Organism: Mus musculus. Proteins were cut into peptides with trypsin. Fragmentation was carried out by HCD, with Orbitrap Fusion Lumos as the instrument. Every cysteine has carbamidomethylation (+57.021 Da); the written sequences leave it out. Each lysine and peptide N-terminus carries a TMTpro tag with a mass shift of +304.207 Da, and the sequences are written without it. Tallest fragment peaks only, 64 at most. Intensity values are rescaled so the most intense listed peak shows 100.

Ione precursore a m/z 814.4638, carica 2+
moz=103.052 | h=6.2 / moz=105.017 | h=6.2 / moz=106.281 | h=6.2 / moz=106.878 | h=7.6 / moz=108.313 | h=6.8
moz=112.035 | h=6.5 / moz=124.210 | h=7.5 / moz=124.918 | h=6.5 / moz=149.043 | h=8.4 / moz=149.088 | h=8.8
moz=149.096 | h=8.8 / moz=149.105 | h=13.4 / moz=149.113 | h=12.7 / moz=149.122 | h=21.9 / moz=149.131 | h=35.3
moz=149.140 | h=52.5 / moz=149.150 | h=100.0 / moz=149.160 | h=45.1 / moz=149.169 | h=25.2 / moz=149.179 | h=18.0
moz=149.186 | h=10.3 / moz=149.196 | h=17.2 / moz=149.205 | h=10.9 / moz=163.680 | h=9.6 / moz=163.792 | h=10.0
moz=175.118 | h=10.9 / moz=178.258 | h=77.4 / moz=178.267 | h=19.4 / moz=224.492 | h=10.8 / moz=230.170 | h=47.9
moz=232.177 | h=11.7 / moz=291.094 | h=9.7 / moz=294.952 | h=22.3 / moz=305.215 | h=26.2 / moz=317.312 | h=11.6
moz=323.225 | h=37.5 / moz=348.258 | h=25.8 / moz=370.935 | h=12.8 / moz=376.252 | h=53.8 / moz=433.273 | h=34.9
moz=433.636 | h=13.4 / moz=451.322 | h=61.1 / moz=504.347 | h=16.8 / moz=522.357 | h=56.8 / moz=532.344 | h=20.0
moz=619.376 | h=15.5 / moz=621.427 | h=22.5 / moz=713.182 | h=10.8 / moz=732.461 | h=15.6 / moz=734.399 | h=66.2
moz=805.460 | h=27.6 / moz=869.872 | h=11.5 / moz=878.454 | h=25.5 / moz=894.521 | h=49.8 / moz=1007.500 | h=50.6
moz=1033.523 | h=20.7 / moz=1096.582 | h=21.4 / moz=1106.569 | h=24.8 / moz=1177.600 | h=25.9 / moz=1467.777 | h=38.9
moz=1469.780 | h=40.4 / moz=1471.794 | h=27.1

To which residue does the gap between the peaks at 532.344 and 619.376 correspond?
Peak-to-peak difference 87.032; matches serine (S), residue mass 87.032.

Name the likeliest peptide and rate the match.
AGVSDGSEVAK
Reliability: firm

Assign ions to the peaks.
451.322,y1
522.357,y2
621.427,y3
894.521,y6
1096.582,y8
376.252,b1
433.273,b2
532.344,b3
619.376,b4
734.399,b5
878.454,b7
1007.500,b8
1106.569,b9
1177.600,b10
732.461,y4-H2O
348.258,a1
504.347,a3
805.460,p-H2O²⁺
305.215,tag ion